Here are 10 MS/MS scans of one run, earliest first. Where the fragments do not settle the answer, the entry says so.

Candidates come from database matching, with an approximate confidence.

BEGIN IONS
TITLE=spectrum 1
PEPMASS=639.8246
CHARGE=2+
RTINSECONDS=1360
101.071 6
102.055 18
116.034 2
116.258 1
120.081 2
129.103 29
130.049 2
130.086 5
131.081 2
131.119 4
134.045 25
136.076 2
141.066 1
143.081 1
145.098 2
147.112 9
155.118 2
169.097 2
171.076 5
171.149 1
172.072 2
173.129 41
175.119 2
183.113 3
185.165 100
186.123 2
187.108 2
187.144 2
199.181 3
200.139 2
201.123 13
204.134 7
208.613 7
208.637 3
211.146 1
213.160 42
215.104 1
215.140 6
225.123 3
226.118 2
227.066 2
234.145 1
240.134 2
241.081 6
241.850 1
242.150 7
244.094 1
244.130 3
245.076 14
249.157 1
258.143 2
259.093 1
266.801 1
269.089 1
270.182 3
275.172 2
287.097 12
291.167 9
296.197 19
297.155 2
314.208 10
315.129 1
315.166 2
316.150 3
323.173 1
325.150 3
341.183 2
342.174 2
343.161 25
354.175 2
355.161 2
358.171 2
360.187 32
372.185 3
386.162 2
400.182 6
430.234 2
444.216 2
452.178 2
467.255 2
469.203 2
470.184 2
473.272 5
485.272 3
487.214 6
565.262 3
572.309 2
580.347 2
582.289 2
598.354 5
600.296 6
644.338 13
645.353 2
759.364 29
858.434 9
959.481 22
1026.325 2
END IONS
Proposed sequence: unassigned

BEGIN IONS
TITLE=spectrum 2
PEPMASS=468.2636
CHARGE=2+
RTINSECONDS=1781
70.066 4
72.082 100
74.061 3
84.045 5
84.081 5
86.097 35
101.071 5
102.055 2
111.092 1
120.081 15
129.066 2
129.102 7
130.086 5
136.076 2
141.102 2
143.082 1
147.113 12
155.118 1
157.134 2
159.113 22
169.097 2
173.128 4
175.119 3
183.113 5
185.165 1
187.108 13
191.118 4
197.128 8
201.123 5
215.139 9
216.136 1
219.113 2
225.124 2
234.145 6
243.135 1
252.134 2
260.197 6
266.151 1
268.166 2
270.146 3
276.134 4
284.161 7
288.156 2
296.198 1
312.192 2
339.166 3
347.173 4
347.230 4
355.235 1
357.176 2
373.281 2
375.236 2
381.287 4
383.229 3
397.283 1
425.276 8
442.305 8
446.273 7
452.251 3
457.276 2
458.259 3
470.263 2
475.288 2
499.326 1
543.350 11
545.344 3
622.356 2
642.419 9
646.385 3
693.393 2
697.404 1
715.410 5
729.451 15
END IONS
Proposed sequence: ELAFQISK - 95%
What each peak is:
147.11 → y1
234.15 → y2
347.23 → y3
475.29 → y4
622.36 → y5
693.39 → y6
243.14 → b2
129.10 → y1-H2O
130.09 → y1-NH3
216.14 → y2-H2O
457.28 → y4-H2O
458.26 → y4-NH3
225.12 → b2-H2O
102.06 → a1
215.14 → a2
347.17 → int(AFQ)
84.05 → imm. E-H2O
84.08 → imm. K-NH3
86.10 → imm. L/I
101.07 → imm. Q
120.08 → imm. F

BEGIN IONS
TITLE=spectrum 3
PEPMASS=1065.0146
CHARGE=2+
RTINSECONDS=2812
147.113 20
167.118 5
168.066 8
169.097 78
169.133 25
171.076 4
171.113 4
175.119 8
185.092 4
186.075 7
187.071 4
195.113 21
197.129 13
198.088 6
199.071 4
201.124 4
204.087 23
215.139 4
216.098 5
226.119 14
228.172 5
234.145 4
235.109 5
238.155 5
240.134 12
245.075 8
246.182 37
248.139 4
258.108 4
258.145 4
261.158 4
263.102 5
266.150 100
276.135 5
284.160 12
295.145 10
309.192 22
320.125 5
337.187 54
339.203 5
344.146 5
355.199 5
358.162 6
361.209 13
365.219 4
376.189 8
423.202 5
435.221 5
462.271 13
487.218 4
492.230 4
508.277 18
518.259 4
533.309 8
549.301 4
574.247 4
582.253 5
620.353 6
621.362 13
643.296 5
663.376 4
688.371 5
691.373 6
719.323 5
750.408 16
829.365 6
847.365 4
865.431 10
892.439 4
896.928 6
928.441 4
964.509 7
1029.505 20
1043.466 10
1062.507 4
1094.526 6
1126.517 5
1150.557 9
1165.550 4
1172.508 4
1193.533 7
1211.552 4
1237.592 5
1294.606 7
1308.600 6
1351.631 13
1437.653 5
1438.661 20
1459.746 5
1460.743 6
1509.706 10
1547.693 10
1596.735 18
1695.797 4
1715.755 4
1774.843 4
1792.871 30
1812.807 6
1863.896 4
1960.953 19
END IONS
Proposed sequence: unidentified

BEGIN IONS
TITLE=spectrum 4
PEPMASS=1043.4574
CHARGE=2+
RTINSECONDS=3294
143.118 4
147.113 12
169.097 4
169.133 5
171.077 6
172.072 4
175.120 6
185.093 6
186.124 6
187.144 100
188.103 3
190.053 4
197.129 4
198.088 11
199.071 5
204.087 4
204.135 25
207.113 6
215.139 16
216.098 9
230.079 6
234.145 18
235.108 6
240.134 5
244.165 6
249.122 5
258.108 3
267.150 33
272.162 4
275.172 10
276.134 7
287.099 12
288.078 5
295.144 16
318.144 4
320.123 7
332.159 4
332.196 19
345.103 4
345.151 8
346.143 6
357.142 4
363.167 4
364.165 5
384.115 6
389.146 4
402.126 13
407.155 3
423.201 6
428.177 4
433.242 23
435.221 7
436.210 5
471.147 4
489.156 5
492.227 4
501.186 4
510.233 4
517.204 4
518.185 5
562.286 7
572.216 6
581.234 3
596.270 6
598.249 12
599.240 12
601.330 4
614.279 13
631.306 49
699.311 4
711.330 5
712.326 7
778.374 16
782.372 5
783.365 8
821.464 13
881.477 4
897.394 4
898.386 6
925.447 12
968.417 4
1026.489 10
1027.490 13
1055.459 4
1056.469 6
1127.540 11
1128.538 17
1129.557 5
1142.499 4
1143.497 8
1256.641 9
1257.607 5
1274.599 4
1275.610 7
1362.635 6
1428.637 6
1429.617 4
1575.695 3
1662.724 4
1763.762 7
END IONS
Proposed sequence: unassigned

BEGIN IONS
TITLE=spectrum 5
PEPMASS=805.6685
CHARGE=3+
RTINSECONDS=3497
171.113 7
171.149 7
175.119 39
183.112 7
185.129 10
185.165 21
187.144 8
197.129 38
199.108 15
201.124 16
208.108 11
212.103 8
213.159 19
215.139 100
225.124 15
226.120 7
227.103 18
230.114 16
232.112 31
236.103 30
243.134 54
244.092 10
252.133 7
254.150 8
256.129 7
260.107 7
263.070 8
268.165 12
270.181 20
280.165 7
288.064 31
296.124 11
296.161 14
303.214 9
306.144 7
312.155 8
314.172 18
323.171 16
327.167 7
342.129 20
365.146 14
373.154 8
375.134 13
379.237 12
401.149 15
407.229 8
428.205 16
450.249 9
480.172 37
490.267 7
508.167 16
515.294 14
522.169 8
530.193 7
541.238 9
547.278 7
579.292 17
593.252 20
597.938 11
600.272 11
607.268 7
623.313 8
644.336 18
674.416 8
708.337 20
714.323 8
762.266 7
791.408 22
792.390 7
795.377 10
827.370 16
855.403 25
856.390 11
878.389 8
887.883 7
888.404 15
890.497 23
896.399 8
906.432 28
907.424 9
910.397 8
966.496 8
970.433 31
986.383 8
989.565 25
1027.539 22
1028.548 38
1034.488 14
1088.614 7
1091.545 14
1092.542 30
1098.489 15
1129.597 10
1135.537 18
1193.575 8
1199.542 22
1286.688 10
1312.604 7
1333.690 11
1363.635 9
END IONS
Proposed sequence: none found

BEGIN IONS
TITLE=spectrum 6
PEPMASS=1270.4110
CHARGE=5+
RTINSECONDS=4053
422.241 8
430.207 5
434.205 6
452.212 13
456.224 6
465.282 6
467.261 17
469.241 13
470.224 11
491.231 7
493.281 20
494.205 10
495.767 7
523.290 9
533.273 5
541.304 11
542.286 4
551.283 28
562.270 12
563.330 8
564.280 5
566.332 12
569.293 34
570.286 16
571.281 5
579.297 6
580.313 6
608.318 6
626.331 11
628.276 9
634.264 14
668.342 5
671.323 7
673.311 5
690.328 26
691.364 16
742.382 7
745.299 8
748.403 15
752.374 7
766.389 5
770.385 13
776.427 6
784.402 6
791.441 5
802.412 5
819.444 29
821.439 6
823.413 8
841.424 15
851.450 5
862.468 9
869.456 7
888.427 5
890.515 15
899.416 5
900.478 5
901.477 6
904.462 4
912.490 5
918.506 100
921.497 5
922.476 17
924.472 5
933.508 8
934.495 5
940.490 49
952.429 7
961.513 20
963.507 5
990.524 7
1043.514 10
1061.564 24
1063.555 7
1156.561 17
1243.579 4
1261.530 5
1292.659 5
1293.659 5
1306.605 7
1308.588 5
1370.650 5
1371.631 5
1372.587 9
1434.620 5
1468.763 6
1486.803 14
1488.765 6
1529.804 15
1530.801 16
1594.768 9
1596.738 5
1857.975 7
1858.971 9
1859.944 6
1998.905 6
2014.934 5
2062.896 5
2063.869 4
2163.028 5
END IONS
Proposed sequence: unassigned

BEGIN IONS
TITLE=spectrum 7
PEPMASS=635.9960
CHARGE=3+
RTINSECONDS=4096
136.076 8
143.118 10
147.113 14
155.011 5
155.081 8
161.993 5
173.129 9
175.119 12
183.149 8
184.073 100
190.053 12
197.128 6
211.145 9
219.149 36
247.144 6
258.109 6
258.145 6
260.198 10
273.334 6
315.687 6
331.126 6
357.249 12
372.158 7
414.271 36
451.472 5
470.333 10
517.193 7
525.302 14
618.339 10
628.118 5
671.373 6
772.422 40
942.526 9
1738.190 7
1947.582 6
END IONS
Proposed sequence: not identified

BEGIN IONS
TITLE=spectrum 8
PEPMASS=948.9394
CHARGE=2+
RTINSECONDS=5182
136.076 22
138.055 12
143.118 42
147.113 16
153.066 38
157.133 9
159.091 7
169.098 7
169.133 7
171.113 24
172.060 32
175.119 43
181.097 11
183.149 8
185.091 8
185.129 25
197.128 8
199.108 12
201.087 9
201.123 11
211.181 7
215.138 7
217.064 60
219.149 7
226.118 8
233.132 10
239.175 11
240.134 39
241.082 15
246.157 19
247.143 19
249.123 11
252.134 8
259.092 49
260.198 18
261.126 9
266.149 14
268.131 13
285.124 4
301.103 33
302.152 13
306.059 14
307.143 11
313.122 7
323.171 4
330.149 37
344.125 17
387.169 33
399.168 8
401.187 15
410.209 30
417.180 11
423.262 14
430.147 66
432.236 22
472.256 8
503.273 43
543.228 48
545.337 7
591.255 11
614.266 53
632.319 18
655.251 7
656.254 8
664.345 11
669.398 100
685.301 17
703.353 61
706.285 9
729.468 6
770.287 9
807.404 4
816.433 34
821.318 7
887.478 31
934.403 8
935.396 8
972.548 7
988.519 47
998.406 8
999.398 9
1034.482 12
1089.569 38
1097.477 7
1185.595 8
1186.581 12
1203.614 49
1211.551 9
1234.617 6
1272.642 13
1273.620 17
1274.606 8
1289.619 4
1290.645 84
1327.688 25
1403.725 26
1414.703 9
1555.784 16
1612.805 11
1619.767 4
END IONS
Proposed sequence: no peptide assigned

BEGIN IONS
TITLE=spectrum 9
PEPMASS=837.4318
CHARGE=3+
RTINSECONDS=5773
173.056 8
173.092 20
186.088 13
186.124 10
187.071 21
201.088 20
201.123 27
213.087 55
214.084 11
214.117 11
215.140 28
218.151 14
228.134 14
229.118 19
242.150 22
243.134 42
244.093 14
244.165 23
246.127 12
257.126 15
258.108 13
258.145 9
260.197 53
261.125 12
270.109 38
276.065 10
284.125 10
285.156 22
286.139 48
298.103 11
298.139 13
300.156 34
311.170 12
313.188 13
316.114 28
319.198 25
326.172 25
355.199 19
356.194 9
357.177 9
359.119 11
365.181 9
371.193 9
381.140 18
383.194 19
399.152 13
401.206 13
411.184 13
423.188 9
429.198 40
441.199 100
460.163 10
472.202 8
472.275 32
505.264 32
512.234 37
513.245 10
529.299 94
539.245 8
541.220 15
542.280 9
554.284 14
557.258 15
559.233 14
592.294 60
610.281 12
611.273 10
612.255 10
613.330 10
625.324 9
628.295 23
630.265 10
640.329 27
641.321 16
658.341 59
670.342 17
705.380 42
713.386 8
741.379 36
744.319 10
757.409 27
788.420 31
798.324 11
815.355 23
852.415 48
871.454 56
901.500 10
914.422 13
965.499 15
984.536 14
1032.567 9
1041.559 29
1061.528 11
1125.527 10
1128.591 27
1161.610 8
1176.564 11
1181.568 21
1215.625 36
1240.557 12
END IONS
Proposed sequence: not identified

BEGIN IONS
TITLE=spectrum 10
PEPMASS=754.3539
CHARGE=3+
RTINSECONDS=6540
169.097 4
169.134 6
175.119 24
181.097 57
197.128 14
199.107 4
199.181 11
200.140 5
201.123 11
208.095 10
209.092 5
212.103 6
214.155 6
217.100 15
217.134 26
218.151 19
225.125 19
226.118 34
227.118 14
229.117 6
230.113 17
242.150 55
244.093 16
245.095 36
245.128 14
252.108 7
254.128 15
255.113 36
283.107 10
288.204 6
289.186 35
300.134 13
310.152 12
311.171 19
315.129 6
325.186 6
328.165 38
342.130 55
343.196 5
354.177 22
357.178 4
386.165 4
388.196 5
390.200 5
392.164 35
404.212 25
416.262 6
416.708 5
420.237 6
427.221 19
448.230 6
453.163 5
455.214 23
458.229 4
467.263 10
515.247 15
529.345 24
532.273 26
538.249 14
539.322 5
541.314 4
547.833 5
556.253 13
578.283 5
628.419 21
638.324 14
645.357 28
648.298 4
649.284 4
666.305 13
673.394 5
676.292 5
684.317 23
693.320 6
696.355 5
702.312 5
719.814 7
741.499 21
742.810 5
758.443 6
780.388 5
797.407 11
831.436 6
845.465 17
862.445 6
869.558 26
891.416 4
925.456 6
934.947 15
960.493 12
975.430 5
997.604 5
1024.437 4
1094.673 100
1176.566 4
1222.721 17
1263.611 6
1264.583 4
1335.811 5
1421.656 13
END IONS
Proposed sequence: unknown
Part of the spectrum fits: LQPEDITQIQPQQLVLQLR [z=3] - y1 175.12, b2 242.15, y2 288.20, y3 416.26, y4 529.35, y5 628.42, b6 696.36, y6 741.50, b7 797.41, y7 869.56, y9 1094.67, y10 1222.72, y11 1335.81

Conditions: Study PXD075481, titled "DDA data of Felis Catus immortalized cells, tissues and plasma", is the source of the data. Sample organism: Felis catus. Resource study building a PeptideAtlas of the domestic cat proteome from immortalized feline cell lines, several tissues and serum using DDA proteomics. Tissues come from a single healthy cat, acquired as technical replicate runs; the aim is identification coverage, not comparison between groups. Tissue homogenized in 8 M urea, reduced (TCEP), alkylated (iodoacetamide), trypsin digested, C18 cleaned; nanoLC DDA on Q Exactive HF, mostly 4 h gradients, three replicate runs per tissue. Proteins were proteolysed with trypsin. Instrument: Q Exactive HF; fragmentation: HCD.